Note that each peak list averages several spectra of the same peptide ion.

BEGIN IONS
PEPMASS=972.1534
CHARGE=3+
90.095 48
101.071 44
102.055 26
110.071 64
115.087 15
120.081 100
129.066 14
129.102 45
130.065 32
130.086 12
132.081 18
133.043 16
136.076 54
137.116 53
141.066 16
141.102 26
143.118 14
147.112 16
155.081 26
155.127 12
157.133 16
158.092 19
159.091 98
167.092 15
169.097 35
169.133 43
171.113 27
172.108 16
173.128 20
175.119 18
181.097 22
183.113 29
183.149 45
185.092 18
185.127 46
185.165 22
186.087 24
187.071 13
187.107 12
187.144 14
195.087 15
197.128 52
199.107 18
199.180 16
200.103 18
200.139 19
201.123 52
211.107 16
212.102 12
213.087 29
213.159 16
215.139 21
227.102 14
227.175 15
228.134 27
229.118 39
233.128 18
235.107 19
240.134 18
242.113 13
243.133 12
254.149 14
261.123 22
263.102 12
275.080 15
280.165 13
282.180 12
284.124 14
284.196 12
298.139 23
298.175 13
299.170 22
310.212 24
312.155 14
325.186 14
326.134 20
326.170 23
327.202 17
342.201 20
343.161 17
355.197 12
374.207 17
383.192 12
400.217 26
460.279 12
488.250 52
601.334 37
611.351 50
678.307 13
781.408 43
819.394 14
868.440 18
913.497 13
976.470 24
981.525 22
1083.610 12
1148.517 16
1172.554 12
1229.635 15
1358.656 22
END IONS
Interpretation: VALFSTGDELQLPGQPLGDGQIYDTNR[Label:13C(6)15N(4)]
Probability: 90%
Calculated mass: 2913.4384 Da
Share of listed intensity explained: 21%
Protein match: Molybdopterin molybdenumtransferase (moeA, P12281)
Protein's organism: Escherichia coli
Order not fixed by the main ion series: V1-A2, F4-Q15, P16-L17, G18-D19, G20-I22, Y23-D24
Interpreted peaks: 120.08 = imm. F; 136.08 = imm. Y; 185.13 = y1; 101.07 = imm. Q; 601.33 = b6-H2O; 171.11 = b2; 102.06 = imm. E; 400.22 = y3; 976.47 = y8; 1358.66 = y12; 299.17 = y2; 868.44 = y16-H2O++; 1148.52 = y10; 143.12 = a2; 678.31 = y5; 284.20 = b3; 383.19 = y3-NH3

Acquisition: The biological material was derived from Escherichia coli. The spectra were recorded with HCD fragmentation.